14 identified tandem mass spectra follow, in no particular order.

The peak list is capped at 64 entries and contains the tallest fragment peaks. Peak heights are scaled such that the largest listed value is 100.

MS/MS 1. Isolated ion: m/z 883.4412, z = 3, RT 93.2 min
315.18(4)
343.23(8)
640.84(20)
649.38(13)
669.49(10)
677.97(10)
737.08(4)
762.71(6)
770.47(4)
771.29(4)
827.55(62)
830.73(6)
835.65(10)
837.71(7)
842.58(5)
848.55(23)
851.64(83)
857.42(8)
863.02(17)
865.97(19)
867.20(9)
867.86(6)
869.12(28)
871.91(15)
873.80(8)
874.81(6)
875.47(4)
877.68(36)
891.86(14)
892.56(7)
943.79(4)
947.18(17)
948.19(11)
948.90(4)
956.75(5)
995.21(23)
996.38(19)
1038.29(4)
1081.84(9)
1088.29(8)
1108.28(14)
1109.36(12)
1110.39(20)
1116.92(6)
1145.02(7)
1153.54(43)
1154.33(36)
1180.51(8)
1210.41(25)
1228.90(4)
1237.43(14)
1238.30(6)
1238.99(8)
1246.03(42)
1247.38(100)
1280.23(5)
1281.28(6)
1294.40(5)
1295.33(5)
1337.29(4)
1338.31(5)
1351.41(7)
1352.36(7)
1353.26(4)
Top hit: [TMT6plex]-LSGSYEEIWGPPRPSGTMGQGGR (confident, 99%)
Precursor mass error: +0.1 ppm | Intensity explained: 41% | Residues the ladder does not order: S4-Y5, P11-R13, P14-Q20
Ion assignments: [(947.18, "y10"), (649.38, "y13++ +PPR"), (677.97, "y14++ +G"), (827.55, "y16++ +IW"), (891.86, "y17++ +E"), (1081.84, "y20++ +SYE"), (1110.39, "y21++ +G"), (1153.54, "y22++ +S"), (343.23, "b1 +[TMT6plex]-L"), (737.08, "b5"), (995.21, "b7 +EE"), (1108.28, "b8 +I"), (1294.40, "b9 +W"), (1351.41, "b10 +G"), (851.64, "b13++ +PPR"), (1180.51, "b20++"), (1237.43, "b22++ +GG"), (948.19, "y10 13C"), (1109.36, "b8 13C"), (1295.33, "b9 13C"), (1352.36, "b10 13C")]

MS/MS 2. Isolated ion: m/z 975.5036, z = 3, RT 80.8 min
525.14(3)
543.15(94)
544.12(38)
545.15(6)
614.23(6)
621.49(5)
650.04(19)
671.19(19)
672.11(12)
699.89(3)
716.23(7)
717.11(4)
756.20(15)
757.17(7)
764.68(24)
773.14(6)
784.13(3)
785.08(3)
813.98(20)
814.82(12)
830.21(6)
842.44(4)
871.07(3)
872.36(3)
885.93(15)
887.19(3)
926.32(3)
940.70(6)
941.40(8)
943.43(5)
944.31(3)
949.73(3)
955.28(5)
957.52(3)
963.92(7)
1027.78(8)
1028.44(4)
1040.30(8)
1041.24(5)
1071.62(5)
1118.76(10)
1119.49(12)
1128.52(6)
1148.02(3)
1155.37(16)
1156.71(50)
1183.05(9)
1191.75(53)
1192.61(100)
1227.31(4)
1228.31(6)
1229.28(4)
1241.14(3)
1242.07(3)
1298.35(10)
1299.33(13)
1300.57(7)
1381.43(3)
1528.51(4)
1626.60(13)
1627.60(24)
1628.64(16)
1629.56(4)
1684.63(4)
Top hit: [TMT6plex]-GSGTALGGPLDPQFVGPSDASLGAPPSSR (probable, 90%)
Precursor mass error: +0.4 ppm | Intensity explained: 48% | Residues the ladder does not order: G1-L6, P9-D11, P12-F14, P17-A20, P25-R29
Ion assignments: [(543.15, "y5"), (614.23, "y6 +A"), (671.19, "y7 +G"), (784.13, "y8 +L"), (871.07, "y9 +S"), (1298.35, "y14"), (650.04, "y14++"), (885.93, "y18++"), (716.23, "b6"), (773.14, "b7 +G"), (830.21, "b8 +G"), (1155.37, "b11 +PLD"), (764.68, "b14++ +PQF"), (1626.60, "b15 +V"), (813.98, "b15++"), (842.44, "b16++ +G"), (1191.75, "b24++"), (525.14, "y5-H2O"), (1118.76, "b22-H2O++ or b22-NH3++"), (1183.05, "b24-NH3++ or b24-H2O++"), (544.12, "y5 13C"), (717.11, "b6 13C")]

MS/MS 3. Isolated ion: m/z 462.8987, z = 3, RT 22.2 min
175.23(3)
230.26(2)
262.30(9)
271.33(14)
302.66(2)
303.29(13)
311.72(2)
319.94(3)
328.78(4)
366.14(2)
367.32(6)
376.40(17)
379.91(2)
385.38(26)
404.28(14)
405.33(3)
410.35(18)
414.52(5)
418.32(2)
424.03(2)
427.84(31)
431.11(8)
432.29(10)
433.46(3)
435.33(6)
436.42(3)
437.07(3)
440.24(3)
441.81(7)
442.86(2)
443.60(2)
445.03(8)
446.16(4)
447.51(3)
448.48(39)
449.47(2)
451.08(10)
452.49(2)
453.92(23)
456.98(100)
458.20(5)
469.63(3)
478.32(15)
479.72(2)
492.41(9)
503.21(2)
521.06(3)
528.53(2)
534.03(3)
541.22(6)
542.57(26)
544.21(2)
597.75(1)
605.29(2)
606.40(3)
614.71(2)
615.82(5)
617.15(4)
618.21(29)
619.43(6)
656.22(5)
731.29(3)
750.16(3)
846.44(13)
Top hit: [TMT6plex]-SDADIDHTAGR (confident, 99%)
Precursor mass error: +0.3 ppm | Intensity explained: 50% | Residues the ladder does not order: S1-D2, A3-D4, A9-G10
Ion assignments: [(175.23, "y1 +R"), (303.29, "y3 +AG"), (404.28, "y4 +T"), (271.33, "y5++ +H"), (328.78, "y6++ +D"), (385.38, "y7++ +I"), (478.32, "y9++ +AD"), (432.29, "b2 +[TMT6plex]-SD"), (618.21, "b4 +AD"), (846.44, "b6 +ID"), (492.41, "b7++ +H"), (262.30, "y5-H2O++"), (376.40, "y7-H2O++"), (456.98, "parent-H2O+++"), (405.33, "y4 13C"), (433.46, "b2 13C")]

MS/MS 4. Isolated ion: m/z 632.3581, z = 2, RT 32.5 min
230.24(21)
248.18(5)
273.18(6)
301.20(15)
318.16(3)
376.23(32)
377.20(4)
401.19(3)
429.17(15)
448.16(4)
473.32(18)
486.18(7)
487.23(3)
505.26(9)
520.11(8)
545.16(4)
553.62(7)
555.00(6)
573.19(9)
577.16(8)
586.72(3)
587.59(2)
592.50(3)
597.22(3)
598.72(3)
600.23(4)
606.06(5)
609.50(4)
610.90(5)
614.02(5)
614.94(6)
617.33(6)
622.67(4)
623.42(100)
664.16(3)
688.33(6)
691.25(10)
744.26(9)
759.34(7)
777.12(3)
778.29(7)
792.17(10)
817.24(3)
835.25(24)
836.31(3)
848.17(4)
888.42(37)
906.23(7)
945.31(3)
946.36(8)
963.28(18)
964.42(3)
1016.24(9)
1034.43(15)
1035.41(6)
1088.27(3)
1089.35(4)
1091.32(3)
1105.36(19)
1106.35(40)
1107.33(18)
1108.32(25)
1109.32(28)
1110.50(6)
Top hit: [TMT6plex]-AQGSWEK[TMT6plex] (confident, 99%)
Precursor mass error: -0.7 ppm | Intensity explained: 49% | Residues the ladder does not order: none
Ion assignments: [(376.23, "y1 +K[TMT6plex]"), (505.26, "y2 +E"), (691.25, "y3 +W"), (778.29, "y4 +S"), (835.25, "y5 +G"), (963.28, "y6 +Q"), (301.20, "b1 +[TMT6plex]-A"), (429.17, "b2 +Q"), (486.18, "b3 +G"), (573.19, "b4 +S"), (759.34, "b5 +W"), (888.42, "b6 +E"), (946.36, "y6-NH3"), (473.32, "y6-H2O++"), (273.18, "a1"), (401.19, "a2"), (623.42, "parent-H2O++"), (377.20, "y1 13C"), (836.31, "y5 13C"), (964.42, "y6 13C")]

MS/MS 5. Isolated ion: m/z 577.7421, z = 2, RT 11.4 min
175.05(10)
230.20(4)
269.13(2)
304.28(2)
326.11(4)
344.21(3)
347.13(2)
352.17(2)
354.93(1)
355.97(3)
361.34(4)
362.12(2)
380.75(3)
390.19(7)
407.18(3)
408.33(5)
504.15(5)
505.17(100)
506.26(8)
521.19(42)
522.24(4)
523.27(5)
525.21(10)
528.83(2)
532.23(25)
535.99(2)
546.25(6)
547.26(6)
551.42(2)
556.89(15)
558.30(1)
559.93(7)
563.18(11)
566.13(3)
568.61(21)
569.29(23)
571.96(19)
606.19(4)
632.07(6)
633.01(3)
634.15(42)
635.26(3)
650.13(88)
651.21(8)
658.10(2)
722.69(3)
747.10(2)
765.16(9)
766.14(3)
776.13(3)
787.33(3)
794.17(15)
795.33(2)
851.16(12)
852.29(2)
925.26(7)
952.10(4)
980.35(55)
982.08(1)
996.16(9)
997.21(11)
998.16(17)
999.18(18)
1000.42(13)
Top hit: [TMT6plex]-C[Carbamidomethyl]DEC[Carbamidomethyl]GER (confident, 99%)
Precursor mass error: +0.1 ppm | Intensity explained: 63% | Residues the ladder does not order: none
Ion assignments: [(175.05, "y1 +R"), (521.19, "y4 +C[Carbamidomethyl]GE"), (650.13, "y5 +E"), (765.16, "y6 +D"), (390.19, "b1 +[TMT6plex]-C[Carbamidomethyl]"), (505.17, "b2 +D"), (634.15, "b3 +E"), (794.17, "b4 +C[Carbamidomethyl]"), (851.16, "b5 +G"), (980.35, "b6 +E"), (504.15, "y4-NH3"), (632.07, "y5-H2O"), (747.10, "y6-H2O"), (776.13, "b4-H2O"), (606.19, "a3"), (568.61, "parent-H2O++"), (506.26, "b2 13C"), (522.24, "y4 13C"), (633.01, "y5-H2O 13C"), (635.26, "b3 13C"), (651.21, "y5 13C"), (766.14, "y6 13C"), (795.33, "b4 13C"), (852.29, "b5 13C")]

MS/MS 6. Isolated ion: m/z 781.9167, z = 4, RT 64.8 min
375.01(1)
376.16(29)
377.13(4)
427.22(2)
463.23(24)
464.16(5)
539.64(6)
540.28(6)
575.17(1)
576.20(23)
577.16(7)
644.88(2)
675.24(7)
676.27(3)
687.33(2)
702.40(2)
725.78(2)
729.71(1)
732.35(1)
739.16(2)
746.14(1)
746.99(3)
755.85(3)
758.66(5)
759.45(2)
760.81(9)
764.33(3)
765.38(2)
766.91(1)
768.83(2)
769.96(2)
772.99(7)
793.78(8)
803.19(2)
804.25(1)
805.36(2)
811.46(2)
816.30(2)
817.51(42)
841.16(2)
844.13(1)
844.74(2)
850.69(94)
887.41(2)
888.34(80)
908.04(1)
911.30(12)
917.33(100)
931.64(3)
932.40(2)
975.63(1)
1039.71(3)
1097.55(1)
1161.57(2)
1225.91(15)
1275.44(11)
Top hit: [TMT6plex]-K[TMT6plex]YEAQPLDLDAC[Carbamidomethyl]SQDEGAVISK[TMT6plex] (confident, 99%)
Precursor mass error: +0.3 ppm | Intensity explained: 25% | Residues the ladder does not order: K1-Q5, P6-L7, D8-D10, A11-Q14, D15-A18
Ion assignments: [(376.16, "y1 +K[TMT6plex]"), (463.23, "y2 +S"), (576.20, "y3 +I"), (675.24, "y4 +V"), (539.64, "b5++"), (644.88, "b7++ +PL"), (816.30, "b10++ +DLD"), (1039.71, "b14++"), (1225.91, "b18++"), (1275.44, "b19++ +V"), (377.13, "y1 13C"), (464.16, "y2 13C"), (577.16, "y3 13C"), (676.27, "y4 13C")]

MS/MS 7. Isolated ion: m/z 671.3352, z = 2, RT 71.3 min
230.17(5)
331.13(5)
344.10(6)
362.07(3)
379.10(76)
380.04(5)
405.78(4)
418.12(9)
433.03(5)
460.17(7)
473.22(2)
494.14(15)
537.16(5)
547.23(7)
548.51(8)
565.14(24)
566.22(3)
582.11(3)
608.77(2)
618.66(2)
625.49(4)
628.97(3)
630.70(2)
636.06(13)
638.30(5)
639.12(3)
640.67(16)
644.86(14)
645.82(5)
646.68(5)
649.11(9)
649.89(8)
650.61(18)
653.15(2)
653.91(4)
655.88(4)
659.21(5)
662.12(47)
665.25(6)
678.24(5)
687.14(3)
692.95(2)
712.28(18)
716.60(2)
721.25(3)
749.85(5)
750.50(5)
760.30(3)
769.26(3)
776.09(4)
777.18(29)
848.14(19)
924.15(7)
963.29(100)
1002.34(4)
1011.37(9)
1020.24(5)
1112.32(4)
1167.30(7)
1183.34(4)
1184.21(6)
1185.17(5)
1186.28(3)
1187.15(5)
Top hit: [TMT6plex]-TSFPGEDGFR (confident, 99%)
Precursor mass error: -0.4 ppm | Intensity explained: 53% | Residues the ladder does not order: P4-E6
Ion assignments: [(379.10, "y3 +GFR"), (494.14, "y4 +D"), (777.18, "y7 +PGE"), (924.15, "y8 +F"), (1011.37, "y9 +S"), (331.13, "b1 +[TMT6plex]-T"), (418.12, "b2 +S"), (565.14, "b3 +F"), (848.14, "b6 +PGE"), (963.29, "b7 +D"), (1020.24, "b8 +G"), (1167.30, "b9 +F"), (362.07, "y3-NH3"), (547.23, "b3-H2O"), (1002.34, "b8-H2O"), (537.16, "a3"), (380.04, "y3 13C"), (566.22, "b3 13C")]

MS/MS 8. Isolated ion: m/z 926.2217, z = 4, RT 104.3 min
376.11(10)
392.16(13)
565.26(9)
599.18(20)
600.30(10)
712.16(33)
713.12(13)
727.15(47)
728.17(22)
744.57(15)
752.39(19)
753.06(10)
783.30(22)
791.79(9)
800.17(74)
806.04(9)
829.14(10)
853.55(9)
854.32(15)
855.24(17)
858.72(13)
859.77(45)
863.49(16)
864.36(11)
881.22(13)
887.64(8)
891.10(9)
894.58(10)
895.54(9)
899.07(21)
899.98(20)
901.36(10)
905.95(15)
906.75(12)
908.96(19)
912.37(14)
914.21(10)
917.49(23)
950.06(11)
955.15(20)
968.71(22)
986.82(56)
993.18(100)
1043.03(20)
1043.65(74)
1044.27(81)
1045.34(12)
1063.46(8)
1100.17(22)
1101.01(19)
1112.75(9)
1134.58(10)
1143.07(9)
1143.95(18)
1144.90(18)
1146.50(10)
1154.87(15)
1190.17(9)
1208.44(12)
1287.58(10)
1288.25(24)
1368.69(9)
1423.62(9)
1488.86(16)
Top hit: [TMT6plex]-NALAIAANC[Carbamidomethyl]C[Carbamidomethyl]QSITPDEFHFVADSLPLLTQR (probable, 90%)
Precursor mass error: +0.9 ppm | Intensity explained: 31% | Residues the ladder does not order: N1-A4, N8-C9, C10-Q11, P15-L25, P26-R31
Ion assignments: [(727.15, "y6"), (993.18, "y17++"), (1043.65, "y18++ +T"), (1100.17, "y19++ +I"), (1143.95, "y20++ +S"), (1287.58, "y22++ +C[Carbamidomethyl]Q"), (599.18, "b4"), (712.16, "b5 +I"), (783.30, "b6 +A"), (854.32, "b7 +A"), (600.30, "b4 13C"), (713.12, "b5 13C"), (728.17, "y6 13C")]

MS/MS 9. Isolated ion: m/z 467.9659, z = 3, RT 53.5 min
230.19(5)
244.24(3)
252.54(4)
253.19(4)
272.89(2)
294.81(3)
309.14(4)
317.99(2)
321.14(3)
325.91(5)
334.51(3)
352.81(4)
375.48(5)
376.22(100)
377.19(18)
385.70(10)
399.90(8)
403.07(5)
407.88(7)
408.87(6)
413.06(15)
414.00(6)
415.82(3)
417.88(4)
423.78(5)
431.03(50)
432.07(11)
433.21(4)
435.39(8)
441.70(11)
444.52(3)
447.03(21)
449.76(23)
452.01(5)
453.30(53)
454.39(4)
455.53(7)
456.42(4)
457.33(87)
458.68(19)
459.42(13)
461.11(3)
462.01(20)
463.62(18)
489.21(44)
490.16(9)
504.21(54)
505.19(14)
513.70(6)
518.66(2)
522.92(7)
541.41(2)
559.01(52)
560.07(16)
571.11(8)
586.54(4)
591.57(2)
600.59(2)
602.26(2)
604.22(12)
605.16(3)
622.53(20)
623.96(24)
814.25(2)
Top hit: [TMT6plex]-RTTPLDLK[TMT6plex] (probable, 95%)
Precursor mass error: +0.1 ppm | Intensity explained: 36% | Residues the ladder does not order: R1-T2, T3-L5
Ion assignments: [(376.22, "y1 +K[TMT6plex]"), (489.21, "y2 +L"), (604.22, "y3 +D"), (458.68, "y6++ +TPL"), (399.90, "b5++"), (457.33, "b6++ +D"), (462.01, "parent-H2O+++"), (377.19, "y1 13C"), (490.16, "y2 13C"), (605.16, "y3 13C")]

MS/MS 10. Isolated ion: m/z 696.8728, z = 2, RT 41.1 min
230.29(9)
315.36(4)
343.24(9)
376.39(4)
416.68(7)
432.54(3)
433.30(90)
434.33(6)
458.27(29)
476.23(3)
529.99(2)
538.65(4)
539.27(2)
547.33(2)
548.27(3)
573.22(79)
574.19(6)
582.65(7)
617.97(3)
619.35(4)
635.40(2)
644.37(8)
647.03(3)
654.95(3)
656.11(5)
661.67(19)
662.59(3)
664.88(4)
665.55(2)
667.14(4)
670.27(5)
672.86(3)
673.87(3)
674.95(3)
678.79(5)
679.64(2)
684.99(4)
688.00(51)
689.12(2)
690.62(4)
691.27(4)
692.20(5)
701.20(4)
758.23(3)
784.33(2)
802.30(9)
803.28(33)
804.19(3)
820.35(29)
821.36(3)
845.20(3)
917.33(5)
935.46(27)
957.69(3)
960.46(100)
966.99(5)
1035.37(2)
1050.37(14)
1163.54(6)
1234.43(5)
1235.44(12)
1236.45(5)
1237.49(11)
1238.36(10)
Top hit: [TMT6plex]-IDDQGSDGK[TMT6plex] (confident, 99%)
Precursor mass error: +0.9 ppm | Intensity explained: 65% | Residues the ladder does not order: none
Ion assignments: [(376.39, "y1 +K[TMT6plex]"), (433.30, "y2 +G"), (548.27, "y3 +D"), (635.40, "y4 +S"), (820.35, "y6 +QG"), (935.46, "y7 +D"), (1050.37, "y8 +D"), (343.24, "b1 +[TMT6plex]-I"), (458.27, "b2 +D"), (573.22, "b3 +D"), (701.20, "b4 +Q"), (758.23, "b5 +G"), (960.46, "b7 +SD"), (315.36, "a1"), (688.00, "parent-H2O++"), (434.33, "y2 13C"), (574.19, "b3 13C"), (821.36, "y6 13C")]

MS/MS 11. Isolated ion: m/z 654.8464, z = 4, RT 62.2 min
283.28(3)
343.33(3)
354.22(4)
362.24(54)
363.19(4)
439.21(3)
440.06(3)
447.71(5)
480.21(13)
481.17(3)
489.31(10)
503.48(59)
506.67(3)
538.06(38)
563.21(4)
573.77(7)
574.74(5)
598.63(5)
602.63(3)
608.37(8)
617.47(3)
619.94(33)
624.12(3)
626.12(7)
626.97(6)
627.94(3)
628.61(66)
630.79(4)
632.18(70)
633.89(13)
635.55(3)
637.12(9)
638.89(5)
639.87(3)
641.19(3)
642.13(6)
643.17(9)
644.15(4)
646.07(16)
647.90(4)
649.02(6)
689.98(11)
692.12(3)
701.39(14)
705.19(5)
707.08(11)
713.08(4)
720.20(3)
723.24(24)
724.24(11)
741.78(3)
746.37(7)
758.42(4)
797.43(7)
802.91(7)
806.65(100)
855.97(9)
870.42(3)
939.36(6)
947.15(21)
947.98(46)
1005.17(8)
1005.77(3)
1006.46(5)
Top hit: [TMT6plex]-LHQDPGQPLYILWNAHSQNR (confident, 99%)
Precursor mass error: +0.2 ppm | Intensity explained: 62% | Residues the ladder does not order: P5-G6, P8-L9, W13-A15, H16-R20
Ion assignments: [(641.19, "y5"), (619.94, "y10++"), (701.39, "y11++ +Y"), (806.65, "y13++ +PL"), (538.06, "y13+++"), (870.42, "y14++ +Q"), (947.98, "y16++ +PG"), (632.18, "y16+++"), (1005.17, "y17++ +D"), (343.33, "b1 +[TMT6plex]-L"), (480.21, "b2 +H"), (723.24, "b4 +QD"), (362.24, "b4++"), (503.48, "b7++ +PGQ"), (689.98, "b10++ +PLY"), (746.37, "b11++ +I"), (802.91, "b12++ +L"), (608.37, "b3 or b9++"), (481.17, "b2 13C"), (724.24, "b4 13C")]

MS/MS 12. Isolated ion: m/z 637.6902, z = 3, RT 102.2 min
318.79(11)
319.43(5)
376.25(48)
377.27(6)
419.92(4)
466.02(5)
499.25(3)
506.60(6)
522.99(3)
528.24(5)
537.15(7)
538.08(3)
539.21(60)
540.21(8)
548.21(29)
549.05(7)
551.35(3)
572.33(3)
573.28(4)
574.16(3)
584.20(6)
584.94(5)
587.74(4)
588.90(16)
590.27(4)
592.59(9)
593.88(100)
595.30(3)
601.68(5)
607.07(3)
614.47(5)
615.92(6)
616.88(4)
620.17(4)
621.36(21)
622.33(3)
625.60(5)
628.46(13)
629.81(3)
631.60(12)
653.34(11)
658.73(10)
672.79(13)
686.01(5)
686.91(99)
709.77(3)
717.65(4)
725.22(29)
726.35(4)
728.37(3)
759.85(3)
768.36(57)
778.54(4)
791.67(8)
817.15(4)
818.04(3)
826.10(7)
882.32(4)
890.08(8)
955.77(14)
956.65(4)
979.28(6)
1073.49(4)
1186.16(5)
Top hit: [TMT6plex]-IVNTAQGC[Carbamidomethyl]LWYK[TMT6plex] (confident, 99%)
Precursor mass error: -0.1 ppm | Intensity explained: 57% | Residues the ladder does not order: I1-A5, Q6-C8
Ion assignments: [(376.25, "y1 +K[TMT6plex]"), (539.21, "y2 +Y"), (725.22, "y3 +W"), (592.59, "y7++"), (728.37, "b5"), (1073.49, "b8 +QGC[Carbamidomethyl]"), (593.88, "b9++ +L"), (686.91, "b10++ +W"), (768.36, "b11++ +Y"), (631.60, "parent-H2O+++"), (377.27, "y1 13C"), (540.21, "y2 13C"), (726.35, "y3 13C")]

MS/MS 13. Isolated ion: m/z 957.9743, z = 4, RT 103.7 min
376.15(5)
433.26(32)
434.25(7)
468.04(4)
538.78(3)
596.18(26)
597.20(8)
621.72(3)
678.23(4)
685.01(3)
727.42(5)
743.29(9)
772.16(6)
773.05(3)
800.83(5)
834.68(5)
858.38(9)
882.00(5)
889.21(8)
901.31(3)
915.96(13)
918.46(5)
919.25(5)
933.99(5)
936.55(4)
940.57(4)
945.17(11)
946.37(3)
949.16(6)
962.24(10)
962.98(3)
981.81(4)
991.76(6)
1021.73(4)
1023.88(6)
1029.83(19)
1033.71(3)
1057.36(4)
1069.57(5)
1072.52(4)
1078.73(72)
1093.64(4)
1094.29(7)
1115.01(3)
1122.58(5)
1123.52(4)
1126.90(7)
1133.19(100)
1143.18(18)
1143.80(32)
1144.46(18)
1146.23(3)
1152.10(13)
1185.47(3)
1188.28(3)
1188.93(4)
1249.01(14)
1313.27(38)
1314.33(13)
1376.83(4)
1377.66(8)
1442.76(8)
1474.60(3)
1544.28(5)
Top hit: [TMT6plex]-GLSVVPDEEVIDMYEGSHVPLEQMSDFYGK[TMT6plex] (confident, 99%)
Precursor mass error: +0.0 ppm | Intensity explained: 31% | Residues the ladder does not order: G1-E15, S17-V19, P20-L21
Ion assignments: [(376.15, "y1 +K[TMT6plex]"), (433.26, "y2 +G"), (596.18, "y3 +Y"), (743.29, "y4 +F"), (858.38, "y5 +D"), (945.17, "y6 +S"), (538.78, "y7++ +M"), (933.99, "y14++"), (962.24, "y15++ +G"), (1143.18, "b19++"), (1249.01, "b21++ +PL"), (1313.27, "b22++ +E"), (1442.76, "b24++ +QM"), (434.25, "y2 13C"), (597.20, "y3 13C"), (946.37, "y6 13C")]

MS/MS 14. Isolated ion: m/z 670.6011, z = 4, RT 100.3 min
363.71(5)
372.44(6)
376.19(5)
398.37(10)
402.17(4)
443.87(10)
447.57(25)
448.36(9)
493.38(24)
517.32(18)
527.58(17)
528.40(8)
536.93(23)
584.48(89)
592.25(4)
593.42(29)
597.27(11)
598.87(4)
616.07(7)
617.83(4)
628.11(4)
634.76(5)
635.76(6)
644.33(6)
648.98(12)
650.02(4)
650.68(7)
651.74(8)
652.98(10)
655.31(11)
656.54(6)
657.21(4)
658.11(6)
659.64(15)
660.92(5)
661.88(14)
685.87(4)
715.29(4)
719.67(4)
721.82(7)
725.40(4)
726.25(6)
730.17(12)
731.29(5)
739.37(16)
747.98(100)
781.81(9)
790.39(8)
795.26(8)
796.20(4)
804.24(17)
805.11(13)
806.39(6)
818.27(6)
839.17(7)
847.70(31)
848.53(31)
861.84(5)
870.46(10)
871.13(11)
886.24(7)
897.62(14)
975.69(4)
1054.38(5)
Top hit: [TMT6plex]-LIAQAC[Carbamidomethyl]VSIFPDSGNFNVDNIR (confident, 99%)
Precursor mass error: +2.4 ppm | Intensity explained: 27% | Residues the ladder does not order: L1-Q4, A5-C6, F10-F16, N17-V18, N20-R22
Ion assignments: [(402.17, "y3 +NIR"), (517.32, "y4 +D"), (730.17, "y6 +NV"), (747.98, "y13++"), (804.24, "y14++ +I"), (847.70, "y15++ +S"), (897.62, "y16++ +V"), (655.31, "b4"), (731.29, "y6 13C")]

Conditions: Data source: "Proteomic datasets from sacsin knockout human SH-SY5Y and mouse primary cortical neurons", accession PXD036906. The sample originates from Mus musculus. Proteins were proteolysed with trypsin. The spectra were recorded with CID fragmentation. Fragment tolerance: 0.5 m/z.